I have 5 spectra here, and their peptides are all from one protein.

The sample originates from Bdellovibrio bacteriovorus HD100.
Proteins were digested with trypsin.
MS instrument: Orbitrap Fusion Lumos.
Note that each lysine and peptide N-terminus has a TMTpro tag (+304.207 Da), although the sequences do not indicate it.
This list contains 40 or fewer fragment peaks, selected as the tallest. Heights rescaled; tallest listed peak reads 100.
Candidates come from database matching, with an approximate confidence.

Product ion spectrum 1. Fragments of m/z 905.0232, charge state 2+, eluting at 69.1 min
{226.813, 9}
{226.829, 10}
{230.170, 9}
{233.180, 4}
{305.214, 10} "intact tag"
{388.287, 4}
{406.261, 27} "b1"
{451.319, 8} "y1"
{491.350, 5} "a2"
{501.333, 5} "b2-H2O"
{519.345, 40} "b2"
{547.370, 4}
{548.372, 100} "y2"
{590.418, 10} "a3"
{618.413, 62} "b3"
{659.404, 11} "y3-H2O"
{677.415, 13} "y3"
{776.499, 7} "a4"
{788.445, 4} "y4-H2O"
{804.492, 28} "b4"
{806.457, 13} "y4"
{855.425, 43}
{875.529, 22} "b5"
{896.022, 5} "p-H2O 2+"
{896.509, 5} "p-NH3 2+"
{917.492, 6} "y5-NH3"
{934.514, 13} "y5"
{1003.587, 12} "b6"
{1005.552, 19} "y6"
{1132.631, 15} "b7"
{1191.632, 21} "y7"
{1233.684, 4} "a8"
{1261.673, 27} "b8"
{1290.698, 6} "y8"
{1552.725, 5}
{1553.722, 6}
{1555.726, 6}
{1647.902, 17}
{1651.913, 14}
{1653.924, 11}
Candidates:
1. TLVWAQEEPK | 0.99

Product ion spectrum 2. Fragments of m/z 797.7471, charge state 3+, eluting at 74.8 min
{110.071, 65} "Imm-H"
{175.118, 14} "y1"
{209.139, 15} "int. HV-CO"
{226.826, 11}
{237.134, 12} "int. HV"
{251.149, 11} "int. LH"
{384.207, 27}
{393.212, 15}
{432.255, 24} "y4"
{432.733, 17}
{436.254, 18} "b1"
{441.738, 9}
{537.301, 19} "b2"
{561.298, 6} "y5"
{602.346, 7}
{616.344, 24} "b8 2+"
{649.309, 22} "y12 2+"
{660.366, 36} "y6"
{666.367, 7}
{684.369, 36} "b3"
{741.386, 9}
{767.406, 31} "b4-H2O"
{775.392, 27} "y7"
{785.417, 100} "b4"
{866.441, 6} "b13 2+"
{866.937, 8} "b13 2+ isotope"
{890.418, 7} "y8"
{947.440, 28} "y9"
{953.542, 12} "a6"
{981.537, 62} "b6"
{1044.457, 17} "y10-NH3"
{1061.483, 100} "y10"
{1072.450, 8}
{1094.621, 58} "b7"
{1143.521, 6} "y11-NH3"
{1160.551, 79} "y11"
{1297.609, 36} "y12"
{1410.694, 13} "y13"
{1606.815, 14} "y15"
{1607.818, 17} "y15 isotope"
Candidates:
1. MTFTPVLHVNGDDVESAVR | 0.99

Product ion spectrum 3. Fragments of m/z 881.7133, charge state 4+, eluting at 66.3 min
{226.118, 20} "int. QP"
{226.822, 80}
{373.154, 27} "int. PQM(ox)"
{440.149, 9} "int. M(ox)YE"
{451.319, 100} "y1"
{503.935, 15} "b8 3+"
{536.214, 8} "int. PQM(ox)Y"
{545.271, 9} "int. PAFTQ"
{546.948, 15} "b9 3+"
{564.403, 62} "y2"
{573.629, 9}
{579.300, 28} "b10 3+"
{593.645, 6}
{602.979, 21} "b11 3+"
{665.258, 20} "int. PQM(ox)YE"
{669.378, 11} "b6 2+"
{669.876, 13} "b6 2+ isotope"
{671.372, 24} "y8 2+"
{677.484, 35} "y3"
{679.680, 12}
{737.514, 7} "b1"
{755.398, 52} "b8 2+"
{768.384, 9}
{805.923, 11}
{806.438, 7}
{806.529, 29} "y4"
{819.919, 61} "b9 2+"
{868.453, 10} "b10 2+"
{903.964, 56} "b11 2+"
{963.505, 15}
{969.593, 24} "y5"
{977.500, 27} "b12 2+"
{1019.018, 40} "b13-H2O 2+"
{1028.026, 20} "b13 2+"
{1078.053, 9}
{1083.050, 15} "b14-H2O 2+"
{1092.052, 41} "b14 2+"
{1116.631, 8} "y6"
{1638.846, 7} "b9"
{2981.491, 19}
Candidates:
1. KYGHNEGDEPAFTQPQM(ox)YELIK | 0.99

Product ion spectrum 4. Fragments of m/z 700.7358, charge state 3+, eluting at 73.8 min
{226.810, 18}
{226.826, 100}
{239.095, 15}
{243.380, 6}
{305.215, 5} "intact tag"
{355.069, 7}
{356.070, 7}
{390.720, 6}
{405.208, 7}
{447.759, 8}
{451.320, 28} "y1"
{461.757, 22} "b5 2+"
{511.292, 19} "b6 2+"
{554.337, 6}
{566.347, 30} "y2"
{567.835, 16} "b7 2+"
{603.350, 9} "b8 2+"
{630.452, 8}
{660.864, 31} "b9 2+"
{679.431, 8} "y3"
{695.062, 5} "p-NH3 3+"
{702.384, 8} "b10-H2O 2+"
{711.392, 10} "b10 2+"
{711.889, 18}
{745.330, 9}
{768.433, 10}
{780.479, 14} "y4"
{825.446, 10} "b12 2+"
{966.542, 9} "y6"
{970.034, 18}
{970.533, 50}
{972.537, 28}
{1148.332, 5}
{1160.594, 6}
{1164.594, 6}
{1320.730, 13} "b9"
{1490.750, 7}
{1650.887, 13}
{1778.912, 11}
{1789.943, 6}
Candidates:
1. GRFQEVIADTIDK | 0.99

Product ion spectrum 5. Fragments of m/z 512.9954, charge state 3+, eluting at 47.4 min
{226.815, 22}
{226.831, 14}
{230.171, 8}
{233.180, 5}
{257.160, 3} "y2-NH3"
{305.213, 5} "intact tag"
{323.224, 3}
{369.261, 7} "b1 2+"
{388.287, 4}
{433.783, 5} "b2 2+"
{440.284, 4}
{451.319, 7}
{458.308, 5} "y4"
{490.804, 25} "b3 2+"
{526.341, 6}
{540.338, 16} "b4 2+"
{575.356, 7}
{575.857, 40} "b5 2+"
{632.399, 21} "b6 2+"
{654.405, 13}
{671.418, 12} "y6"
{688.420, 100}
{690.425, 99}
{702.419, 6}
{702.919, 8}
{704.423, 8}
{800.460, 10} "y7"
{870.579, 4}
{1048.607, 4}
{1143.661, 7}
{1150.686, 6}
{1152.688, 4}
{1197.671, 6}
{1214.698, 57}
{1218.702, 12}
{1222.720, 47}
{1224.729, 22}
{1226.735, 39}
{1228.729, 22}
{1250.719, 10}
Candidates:
1. KENVALVR | 0.99

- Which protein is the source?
  oxoglutarate dehydrogenase (succinyl-transferring) (sucA, Q6MJP2).

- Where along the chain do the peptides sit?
  MTFTPVLHVNGDDVESAVR (377-395), KYGHNEGDEPAFTQPQMYELIK (420-441), GRFQEVIADTIDK (765-777), KENVALVR (803-810), TLVWAQEEPK (834-843).

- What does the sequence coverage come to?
  Coverage: 72 of 901 residues, 8%.